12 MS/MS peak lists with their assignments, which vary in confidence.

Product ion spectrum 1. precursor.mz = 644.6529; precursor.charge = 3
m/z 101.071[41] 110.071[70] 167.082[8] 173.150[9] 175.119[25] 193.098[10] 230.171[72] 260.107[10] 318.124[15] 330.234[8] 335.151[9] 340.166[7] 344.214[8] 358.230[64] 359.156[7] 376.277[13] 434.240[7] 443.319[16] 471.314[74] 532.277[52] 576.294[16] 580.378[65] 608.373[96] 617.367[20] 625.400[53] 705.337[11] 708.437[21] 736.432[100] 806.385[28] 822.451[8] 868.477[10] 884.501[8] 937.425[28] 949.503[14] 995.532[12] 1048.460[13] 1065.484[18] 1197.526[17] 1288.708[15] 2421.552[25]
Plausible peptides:
1. (+229.16)-QIHQMQMTEQIC(+57.02)R	99%
Mods: a TMT 6/10/11-plex tag on the N-terminus and carbamidomethylation on C12 | Formula: C76[13C]4H135N24[15N]O24S3 | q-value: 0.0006 | Residues whose order the peaks leave open: Q10-I11
Assignments:
imm. Q: 101.071
imm. H: 110.071
y1: 175.119
cleaved tag: 230.171
int. QM: 260.107
y2-NH3: 318.124
a1: 330.234
y2: 335.151
b1: 358.230
int. TEQ: 359.156
b5++: 434.240
a2: 443.319
b2: 471.314
y4: 576.294
a3: 580.378
b3: 608.373
y5: 705.337
a4: 708.437
b4: 736.432
y6: 806.385
y7: 937.425
b6: 995.532
y8-NH3: 1048.460
y8: 1065.484

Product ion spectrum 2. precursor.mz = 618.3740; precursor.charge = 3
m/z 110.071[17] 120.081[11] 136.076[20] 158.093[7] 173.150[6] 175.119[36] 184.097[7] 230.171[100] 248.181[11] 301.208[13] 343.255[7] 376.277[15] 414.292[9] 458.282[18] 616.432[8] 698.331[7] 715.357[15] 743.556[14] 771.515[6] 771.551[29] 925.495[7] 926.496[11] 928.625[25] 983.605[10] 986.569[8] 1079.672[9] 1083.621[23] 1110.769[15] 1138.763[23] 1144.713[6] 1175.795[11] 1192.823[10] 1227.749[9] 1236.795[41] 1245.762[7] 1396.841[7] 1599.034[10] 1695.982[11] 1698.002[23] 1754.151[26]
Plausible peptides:
1. (+229.16)-IDLK(+229.16)PLPPMTNR	90%
Mods: a TMT 6/10/11-plex tag on the N-terminus and a TMT 6/10/11-plex tag on K4 | Formula: C78[13C]8H147N19[15N]2O21S | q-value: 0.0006 | Residues whose order the peaks leave open: L3-K4, P5-L6, P7-N11
Assignments:
y1-NH3: 158.093
y1: 175.119
cleaved tag: 230.171
b1: 343.255
b2: 458.282
y6-NH3: 698.331
y6: 715.357
y8: 925.495
b4: 928.625
a6: 1110.769
b6: 1138.763

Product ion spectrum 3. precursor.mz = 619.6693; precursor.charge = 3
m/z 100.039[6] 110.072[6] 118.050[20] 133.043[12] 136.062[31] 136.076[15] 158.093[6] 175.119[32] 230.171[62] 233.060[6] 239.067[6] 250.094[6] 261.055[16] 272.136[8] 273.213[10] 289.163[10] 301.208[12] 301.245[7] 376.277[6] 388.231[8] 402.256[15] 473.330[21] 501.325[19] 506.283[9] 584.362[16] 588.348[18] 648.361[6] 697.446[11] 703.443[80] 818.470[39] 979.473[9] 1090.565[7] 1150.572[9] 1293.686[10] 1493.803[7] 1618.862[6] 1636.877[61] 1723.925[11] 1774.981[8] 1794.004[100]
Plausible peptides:
1. (+229.16)-ATVM(+15.99)LYDDGNK(+229.16)R	95%
Mods: a TMT 6/10/11-plex tag on the N-terminus, oxidation on M4 and a TMT 6/10/11-plex tag on K11 | Formula: C74[13C]8H135N19[15N]2O25S | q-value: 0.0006 | Residues whose order the peaks leave open: L5-D7, G9-K11
Assignments:
imm. Y: 136.076
y1-NH3: 158.093
y1: 175.119
cleaved tag: 230.171
a1: 273.213
b1: 301.208
b2: 402.256
a3: 473.330
b3: 501.325
b4-CH4SO: 584.362
b4: 648.361
b5-CH4SO: 697.446
y4: 703.443
y5: 818.470
b8-CH4SO: 1090.565

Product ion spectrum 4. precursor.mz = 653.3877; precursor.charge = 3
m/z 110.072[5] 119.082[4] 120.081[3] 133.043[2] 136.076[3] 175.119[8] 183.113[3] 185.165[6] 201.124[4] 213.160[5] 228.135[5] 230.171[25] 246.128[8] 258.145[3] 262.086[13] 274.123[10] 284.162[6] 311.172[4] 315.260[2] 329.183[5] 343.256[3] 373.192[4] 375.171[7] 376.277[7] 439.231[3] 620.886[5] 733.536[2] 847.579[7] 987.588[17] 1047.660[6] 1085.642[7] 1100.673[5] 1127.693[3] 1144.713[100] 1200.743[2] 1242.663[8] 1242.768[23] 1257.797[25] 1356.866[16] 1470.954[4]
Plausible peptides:
1. (+229.16)-RIVAHAVEVPAVQSPR	60%
2. another sequence or form	40%
Assignments:
imm. H: 110.072
y1: 175.119
cleaved tag: 230.171
y6++: 329.183

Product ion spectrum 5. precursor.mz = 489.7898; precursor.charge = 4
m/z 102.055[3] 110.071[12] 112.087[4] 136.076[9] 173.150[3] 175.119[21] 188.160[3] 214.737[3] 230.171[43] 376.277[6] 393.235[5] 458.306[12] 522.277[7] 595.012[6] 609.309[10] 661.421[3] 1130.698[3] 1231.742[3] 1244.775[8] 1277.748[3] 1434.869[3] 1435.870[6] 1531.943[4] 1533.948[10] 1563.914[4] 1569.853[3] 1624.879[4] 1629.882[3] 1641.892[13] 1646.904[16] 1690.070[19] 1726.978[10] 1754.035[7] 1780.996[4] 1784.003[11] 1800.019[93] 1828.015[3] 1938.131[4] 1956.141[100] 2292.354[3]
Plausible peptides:
1. (+229.16)-YESVTK(+229.16)EK(+229.16)ER	90%
Mods: a TMT 6/10/11-plex tag on the N-terminus, a TMT 6/10/11-plex tag on K6 and a TMT 6/10/11-plex tag on K8 | Formula: C78[13C]12H149N18[15N]3O26 | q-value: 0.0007 | Residues whose order the peaks leave open: V4-E7, K8-E9
Assignments:
imm. E: 102.055
imm. R-NH3: 112.087
imm. Y: 136.076
y1: 175.119
cleaved tag: 230.171
b1: 393.235
b2: 522.277
b3: 609.309
y3: 661.421
y5-NH3: 1130.698
y6-NH3: 1231.742
y8: 1434.869
y9: 1563.914
precursor: 1956.141

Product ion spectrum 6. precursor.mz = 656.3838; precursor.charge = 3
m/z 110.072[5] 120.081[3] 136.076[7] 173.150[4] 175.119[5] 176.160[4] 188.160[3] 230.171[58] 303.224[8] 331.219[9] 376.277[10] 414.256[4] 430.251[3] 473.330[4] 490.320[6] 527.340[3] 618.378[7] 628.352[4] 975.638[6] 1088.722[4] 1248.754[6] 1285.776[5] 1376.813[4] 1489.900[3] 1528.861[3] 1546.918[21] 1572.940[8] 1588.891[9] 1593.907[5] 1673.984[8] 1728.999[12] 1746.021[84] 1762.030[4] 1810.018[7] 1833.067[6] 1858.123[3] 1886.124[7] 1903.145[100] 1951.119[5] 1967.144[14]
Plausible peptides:
1. (+229.16)-TM(+15.99)LQC(+57.02)LK(+229.16)QNK(+229.16)	90%
Mods: a TMT 6/10/11-plex tag on the N-terminus, oxidation on M2, carbamidomethylation on C5, a TMT 6/10/11-plex tag on K7 and a TMT 6/10/11-plex tag on K10 | Formula: C76[13C]12H154N19[15N]3O23S2 | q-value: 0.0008 | Residues whose order the peaks leave open: none
Assignments:
cleaved tag: 230.171
a1: 303.224
b1: 331.219
y1: 376.277
b2-CH4SO: 414.256
y2: 490.320
b3-CH4SO: 527.340
y3: 618.378
y4: 975.638
y5: 1088.722
y6: 1248.754
b7-CH4SO: 1285.776
y7: 1376.813
y8: 1489.900
y9-CH4SO: 1572.940
precursor: 1967.144

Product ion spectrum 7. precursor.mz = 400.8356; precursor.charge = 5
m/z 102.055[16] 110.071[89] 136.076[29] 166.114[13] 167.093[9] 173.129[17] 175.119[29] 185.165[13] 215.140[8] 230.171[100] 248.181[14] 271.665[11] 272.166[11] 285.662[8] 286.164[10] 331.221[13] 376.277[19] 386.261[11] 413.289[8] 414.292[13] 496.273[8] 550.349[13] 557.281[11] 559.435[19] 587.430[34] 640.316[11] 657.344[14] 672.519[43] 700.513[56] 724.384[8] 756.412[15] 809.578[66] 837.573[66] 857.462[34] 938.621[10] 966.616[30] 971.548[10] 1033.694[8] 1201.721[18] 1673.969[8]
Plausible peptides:
1. (+229.16)-K(+229.16)LHELTVM(+15.99)QDRR	99%
Mods: a TMT 6/10/11-plex tag on the N-terminus, a TMT 6/10/11-plex tag on K1 and oxidation on M8 | Formula: C80[13C]8H152N24[15N]2O24S | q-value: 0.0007 | Residues whose order the peaks leave open: L5-D10
Assignments:
imm. E: 102.055
imm. H: 110.071
y2++: 166.114
y1: 175.119
int. LT: 215.140
cleaved tag: 230.171
y2: 331.221
y4-NH3: 557.281
a1: 559.435
b1: 587.430
y5-CH4SO: 657.344
a2: 672.519
b2: 700.513
y6-CH4SO: 756.412
a3: 809.578
b3: 837.573
y7-CH4SO: 857.462
a4: 938.621
b4: 966.616

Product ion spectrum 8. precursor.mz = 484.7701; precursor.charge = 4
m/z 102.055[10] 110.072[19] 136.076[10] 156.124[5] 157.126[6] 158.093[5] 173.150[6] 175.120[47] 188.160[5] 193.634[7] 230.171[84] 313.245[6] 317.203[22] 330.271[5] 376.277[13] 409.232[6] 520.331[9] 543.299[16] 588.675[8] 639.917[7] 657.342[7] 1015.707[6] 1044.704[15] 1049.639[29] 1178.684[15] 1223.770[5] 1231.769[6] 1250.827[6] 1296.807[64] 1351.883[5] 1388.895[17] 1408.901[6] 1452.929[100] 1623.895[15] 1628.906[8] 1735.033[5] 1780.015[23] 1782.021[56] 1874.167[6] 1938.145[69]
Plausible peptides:
1. (+229.16)-SPENTEGK(+229.16)DGSK(+229.16)	90%
Mods: a TMT 6/10/11-plex tag on the N-terminus, a TMT 6/10/11-plex tag on K8 and a TMT 6/10/11-plex tag on K12 | Formula: C73[13C]12H141N18[15N]3O29 | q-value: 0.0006 | Residues whose order the peaks leave open: P2-E3, G7-D9, G10-S11
Assignments:
imm. E: 102.055
cleaved tag: 230.171
b1: 317.203
y1: 376.277
y3: 520.331
b3: 543.299
b4: 657.342
y6: 1049.639
y7: 1178.684

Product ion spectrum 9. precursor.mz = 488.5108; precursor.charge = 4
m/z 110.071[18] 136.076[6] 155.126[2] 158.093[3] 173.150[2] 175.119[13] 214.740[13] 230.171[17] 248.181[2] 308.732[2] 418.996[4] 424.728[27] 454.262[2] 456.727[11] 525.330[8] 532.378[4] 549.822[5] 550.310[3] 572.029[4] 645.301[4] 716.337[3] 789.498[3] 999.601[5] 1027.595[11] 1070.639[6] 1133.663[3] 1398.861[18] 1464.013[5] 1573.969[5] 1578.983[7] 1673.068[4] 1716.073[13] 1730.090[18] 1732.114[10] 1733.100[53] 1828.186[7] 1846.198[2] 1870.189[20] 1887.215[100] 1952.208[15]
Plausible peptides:
1. (+229.16)-SHESK(+229.16)AHASYYGR	90%
Mods: a TMT 6/10/11-plex tag on the N-terminus and a TMT 6/10/11-plex tag on K5 | Formula: C80[13C]8H133N23[15N]2O25 | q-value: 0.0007 | Residues whose order the peaks leave open: S1-H2, E3-K5, S9-G12
Assignments:
imm. H: 110.071
imm. Y: 136.076
y1-NH3: 158.093
y1: 175.119
cleaved tag: 230.171
b2: 454.262
b6++: 549.822
y5: 645.301
y6: 716.337
a5: 999.601
b5: 1027.595

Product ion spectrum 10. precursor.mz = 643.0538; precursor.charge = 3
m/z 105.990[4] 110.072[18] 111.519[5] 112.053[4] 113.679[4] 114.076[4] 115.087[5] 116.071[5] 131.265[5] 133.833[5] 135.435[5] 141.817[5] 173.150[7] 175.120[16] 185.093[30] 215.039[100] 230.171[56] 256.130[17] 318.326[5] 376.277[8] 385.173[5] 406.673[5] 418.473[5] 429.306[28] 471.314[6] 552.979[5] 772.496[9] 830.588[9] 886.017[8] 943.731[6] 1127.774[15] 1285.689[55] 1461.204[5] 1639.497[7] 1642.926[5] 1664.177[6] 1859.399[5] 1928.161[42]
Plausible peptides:
1. (+42.01)-AAAEEEPK(+229.16)PK(+229.16)K(+229.16)	90%
Mods: acetylation on the N-terminus, a TMT 6/10/11-plex tag on K8, a TMT 6/10/11-plex tag on K10 and a TMT 6/10/11-plex tag on K11 | Formula: C78[13C]12H150N17[15N]3O25 | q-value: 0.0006 | Residues whose order the peaks leave open: A1-A2, E5-K8, P9-K10
Assignments:
b2: 185.093
cleaved tag: 230.171
b3: 256.130
y1: 376.277
b4: 385.173
y3: 830.588

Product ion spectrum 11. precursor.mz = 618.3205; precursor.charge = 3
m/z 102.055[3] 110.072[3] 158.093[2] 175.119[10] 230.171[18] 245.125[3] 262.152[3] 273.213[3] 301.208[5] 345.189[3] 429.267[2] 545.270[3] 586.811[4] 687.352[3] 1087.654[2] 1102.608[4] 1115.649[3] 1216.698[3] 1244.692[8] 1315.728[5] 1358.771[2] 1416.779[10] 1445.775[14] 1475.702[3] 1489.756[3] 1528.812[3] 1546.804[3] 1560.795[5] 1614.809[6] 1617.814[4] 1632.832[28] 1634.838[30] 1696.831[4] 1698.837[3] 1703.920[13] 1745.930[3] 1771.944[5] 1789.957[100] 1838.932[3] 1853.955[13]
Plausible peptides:
1. (+229.16)-AQEEAK(+229.16)EAEM(+15.99)SR	90%
Mods: a TMT 6/10/11-plex tag on the N-terminus, a TMT 6/10/11-plex tag on K6 and oxidation on M10 | Formula: C70[13C]8H131N19[15N]2O28S | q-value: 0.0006 | Residues whose order the peaks leave open: A5-K6, E9-M10
Assignments:
imm. E: 102.055
y1-NH3: 158.093
y1: 175.119
cleaved tag: 230.171
y2-NH3: 245.125
y2: 262.152
a1: 273.213
b1: 301.208
y3-CH4SO: 345.189
b2: 429.267
y5-CH4SO: 545.270
b4: 687.352
a6: 1087.654
y8-CH4SO: 1102.608
b6: 1115.649
a7: 1216.698
b7: 1244.692
b8: 1315.728

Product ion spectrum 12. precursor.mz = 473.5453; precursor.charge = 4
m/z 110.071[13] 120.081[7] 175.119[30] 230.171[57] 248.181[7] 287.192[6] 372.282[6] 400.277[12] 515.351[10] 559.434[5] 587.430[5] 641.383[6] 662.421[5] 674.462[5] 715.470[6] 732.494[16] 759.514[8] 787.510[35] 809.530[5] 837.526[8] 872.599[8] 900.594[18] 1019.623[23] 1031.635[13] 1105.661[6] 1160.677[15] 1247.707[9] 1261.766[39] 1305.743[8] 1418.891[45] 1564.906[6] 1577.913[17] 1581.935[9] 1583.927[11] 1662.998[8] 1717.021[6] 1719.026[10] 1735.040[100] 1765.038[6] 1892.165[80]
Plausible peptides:
1. (+229.16)-K(+229.16)ISTEDINK(+229.16)R	90%
Mods: a TMT 6/10/11-plex tag on the N-terminus, a TMT 6/10/11-plex tag on K1 and a TMT 6/10/11-plex tag on K9 | Formula: C74[13C]12H150N19[15N]3O24 | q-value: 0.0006 | Residues whose order the peaks leave open: I2-D6, I7-K9
Assignments:
y1: 175.119
cleaved tag: 230.171
y2-NH3: 515.351
a1: 559.434
b1: 587.430
y4: 759.514
b9: 1717.021

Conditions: Sampled organism(s): Homo sapiens. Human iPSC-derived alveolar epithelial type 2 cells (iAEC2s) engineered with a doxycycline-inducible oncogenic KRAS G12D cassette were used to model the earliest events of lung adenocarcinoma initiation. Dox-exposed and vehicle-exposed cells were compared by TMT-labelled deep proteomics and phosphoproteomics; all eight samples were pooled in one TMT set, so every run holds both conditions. The peptides come from proteins digested with trypsin. The experiment used Q Exactive HF-X as its mass spectrometer. These are deconvoluted peaks, so an ion of higher charge, the precursor included, can appear at its 1+ m/z.